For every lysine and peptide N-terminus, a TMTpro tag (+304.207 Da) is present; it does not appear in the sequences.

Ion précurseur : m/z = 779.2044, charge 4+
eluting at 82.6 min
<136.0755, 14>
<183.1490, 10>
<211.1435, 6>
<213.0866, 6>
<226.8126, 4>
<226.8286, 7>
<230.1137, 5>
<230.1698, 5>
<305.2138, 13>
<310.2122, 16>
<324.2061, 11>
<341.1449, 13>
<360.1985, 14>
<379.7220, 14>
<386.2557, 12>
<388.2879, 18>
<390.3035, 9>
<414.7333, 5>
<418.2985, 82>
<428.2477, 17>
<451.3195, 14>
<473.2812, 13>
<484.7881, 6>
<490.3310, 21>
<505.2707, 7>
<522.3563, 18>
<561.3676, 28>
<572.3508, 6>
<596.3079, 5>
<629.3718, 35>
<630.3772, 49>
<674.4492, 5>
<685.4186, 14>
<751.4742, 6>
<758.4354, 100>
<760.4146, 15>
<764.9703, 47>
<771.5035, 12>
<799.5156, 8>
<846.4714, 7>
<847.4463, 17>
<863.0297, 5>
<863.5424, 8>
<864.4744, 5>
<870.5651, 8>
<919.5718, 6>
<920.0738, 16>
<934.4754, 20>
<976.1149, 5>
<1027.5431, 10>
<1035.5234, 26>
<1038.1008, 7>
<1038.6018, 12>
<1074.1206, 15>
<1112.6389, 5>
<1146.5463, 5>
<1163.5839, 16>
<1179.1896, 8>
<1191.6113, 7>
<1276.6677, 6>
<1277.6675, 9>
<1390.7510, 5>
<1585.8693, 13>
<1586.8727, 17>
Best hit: LPDQPLAGKPVLIQTSSMGVIGGAR
Chance of being right: 99%
Also possible: n/a
Mods: only the fixed ones; Calculated mass: 3112.7928 Da; Precursor error: -1.4 ppm; Backbone bonds with an ion: 16 of 24; Order taken from the database: P2-D3, P5-A7, G8-K9, P10-V11, G22-R25
Fragment ions:
360.20,y4
473.28,y5
572.35,y6
629.37,y7
760.41,y8
847.45,y9
934.48,y10
1035.52,y11
1163.58,y12
1276.67,y13
1585.87,y16
1038.10,y18^2
418.30,b1
630.38,b3
758.44,b4
764.97,b9^2
863.03,b11^2
919.57,b12^2
976.11,b13^2
1146.55,y12-17
390.30,a1
1038.60,p^3
183.15,PL-28 internal
211.14,PL internal
213.09,PD internal
230.11,QT internal
310.21,PVL internal
341.14,PDQ internal
490.33,GK internal
561.37,AGK internal
674.45,LAGK internal
771.50,PLAGK internal
305.21,whole tag
1277.67,y13 13C
1586.87,y16 13C

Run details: Enzyme: trypsin. The mass spectrometer used for acquisition was Orbitrap Fusion Lumos.